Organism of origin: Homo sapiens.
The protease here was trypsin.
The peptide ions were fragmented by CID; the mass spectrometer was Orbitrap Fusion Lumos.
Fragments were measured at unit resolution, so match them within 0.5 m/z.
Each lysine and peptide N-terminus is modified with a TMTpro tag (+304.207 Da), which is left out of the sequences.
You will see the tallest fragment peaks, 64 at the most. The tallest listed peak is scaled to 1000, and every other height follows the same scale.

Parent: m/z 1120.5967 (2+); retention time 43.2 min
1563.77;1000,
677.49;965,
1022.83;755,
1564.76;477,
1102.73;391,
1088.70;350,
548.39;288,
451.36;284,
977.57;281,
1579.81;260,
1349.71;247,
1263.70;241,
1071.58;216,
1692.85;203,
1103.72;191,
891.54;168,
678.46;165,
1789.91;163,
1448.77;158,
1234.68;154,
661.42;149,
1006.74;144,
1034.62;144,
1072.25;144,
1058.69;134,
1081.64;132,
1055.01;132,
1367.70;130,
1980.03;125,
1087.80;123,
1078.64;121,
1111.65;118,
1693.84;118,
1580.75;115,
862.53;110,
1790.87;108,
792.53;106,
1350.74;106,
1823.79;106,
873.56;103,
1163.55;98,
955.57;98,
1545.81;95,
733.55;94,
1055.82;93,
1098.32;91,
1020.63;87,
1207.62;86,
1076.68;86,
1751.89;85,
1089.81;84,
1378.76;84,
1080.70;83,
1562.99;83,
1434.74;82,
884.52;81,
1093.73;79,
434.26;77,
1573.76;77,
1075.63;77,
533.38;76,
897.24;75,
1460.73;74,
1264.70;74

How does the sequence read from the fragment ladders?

Precursor m/z 1120.5967, charge 2+, neutral mass 2239.179 Da.

For the y series, read from the C-terminus and start from water plus a proton (19.018):
y1 451.36: +432.34 = K(+304.21)
y3 677.49: +226.13 = a gap (could be E + P, or L/I + L/I, in either order)
y4 792.53: +115.04 = D
y5 891.54: +99.01 = V
y(n) 1263.70: +372.16 = a gap consistent with W + W
y(n) 1378.76: +115.06 = D
Step from the last y ion to MH+: 861.43 = a gap (residues unknown)

b series (read from the N-terminus; start 1.007, a proton):
b1 434.26: +433.25 = E with the terminal +304.21
b2 533.38: +99.12 = V
b4 733.55: +200.17 = a gap (could be A + E, or C + P, or L/I + S, or T + V, in either order)
b5 862.53: +128.98 = E
b6 977.57: +115.04 = D
b7 1078.64: +101.07 = T
b(n) 1234.68: +156.04 = a gap (could be R, or G + V, in either order)
b(n) 1349.71: +115.03 = D
b(n) 1448.77: +99.06 = V
b(n) 1563.77: +115.00 = D
b(n) 1789.91: +226.14 = a gap (could be E + P, or L/I + L/I, in either order)
From the final b ion to the whole peptide (MH+ minus water): 432.27 = K(+304.21)

Combined: EV(200.17 Da)EDT(156.04 Da)DVD(226.14 Da)K. These steps give only the mass of each gap.

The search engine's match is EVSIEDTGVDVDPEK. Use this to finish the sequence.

200.17: SI, 200.116 by calculation
156.04: GV, 156.090 by calculation
226.14: PE, 226.095 by calculation
Whole peptide: calculated 2239.172 Da, measured 2239.179.

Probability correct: 90%
What each peak is:
ion	m/z
b1	434.26
y1	451.36
b2	533.38
y3	677.49
y3 13C	678.46
b4	733.55
y4	792.53
b5	862.53
y5-H2O	873.56
y5	891.54
b6	977.57
b7	1078.64
y7-NH3	1088.70
y7-NH3 13C	1089.81
parent-H2O^2	1111.65
b9	1234.68
y9	1263.70
y9 13C	1264.70
b10	1349.71
b10 13C	1350.74
y10	1378.76
b11	1448.77
b12-H2O	1545.81
b12	1563.77
b12 13C	1564.76
b14	1789.91
b14 13C	1790.87